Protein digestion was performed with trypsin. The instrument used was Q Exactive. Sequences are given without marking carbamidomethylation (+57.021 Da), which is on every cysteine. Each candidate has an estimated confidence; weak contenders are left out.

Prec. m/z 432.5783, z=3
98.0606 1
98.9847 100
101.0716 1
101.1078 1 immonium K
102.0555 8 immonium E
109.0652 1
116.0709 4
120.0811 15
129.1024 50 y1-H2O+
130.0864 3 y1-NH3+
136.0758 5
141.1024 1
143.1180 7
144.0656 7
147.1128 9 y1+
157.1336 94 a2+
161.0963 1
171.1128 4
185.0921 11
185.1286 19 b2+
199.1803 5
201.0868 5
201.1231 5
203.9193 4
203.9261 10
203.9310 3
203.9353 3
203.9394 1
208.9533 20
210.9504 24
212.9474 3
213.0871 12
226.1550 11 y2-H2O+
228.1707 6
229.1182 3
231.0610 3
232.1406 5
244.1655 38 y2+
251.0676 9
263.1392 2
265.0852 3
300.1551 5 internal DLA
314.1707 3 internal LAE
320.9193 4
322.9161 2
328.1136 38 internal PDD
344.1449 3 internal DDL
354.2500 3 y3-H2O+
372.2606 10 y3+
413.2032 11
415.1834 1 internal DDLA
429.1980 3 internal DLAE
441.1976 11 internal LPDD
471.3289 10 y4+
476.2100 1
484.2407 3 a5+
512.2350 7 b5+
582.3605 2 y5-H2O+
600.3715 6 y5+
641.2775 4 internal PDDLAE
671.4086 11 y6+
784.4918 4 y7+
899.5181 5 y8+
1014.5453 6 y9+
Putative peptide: ALPDDLAEVKPK
Match confidence: 99%
PTMs: none
Molecular formula: C58H98N14O19
Monoisotopic mass: 1294.7133 Da
Precursor error: -0.2 ppm
Observed mass: 1294.713 Da
Termini: one end was not made by the enzyme